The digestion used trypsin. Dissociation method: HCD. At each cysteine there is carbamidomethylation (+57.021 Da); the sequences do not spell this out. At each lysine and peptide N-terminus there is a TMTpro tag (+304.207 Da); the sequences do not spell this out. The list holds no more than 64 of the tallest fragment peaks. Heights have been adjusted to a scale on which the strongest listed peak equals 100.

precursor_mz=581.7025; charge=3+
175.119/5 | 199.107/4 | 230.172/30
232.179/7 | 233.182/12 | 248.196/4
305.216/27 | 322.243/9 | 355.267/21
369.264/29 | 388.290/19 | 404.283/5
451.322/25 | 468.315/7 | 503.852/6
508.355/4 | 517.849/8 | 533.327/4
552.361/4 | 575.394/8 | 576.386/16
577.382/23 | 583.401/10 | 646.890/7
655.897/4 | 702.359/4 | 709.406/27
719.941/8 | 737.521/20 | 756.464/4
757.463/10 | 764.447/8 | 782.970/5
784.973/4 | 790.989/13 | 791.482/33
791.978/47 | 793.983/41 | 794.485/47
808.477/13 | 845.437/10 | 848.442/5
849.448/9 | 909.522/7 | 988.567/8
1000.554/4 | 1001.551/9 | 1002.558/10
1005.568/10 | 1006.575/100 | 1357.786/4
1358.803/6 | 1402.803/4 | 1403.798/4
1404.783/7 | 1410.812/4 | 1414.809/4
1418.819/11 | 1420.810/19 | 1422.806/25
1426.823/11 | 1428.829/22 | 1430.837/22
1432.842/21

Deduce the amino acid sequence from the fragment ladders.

Taking the precursor at m/z 581.7025 with its charge of 3+, we get a neutral mass of 1742.086 Da.

y fragments, read from the C-terminus, starting with one water and one proton (19.018):
y1 451.322: +432.304 = K(+304.21)
y3 709.406: +258.084 = possibly E + E
y4 808.477: +99.071 = V
y5 909.522: +101.045 = T
y6 1006.575: +97.053 = P
Difference between MH+ and the last y ion: 736.52 = K(+304.21) with the terminal +304.21

Sequence with mass gaps: KPTV<258.084>K.

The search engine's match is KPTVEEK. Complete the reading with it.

Gap 258.084 -> EE (258.085)
The peptide's calculated mass is 1742.076 Da.

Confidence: very high, 98%
Assigned peaks:
mz,ion
451.322,y1
709.406,y3
808.477,y4
909.522,y5
1006.575,y6
737.521,b1
369.264,b1 2+
468.315,b3 2+
517.849,b4 2+
646.890,b6 2+
988.567,y6-H2O
305.216,intact tag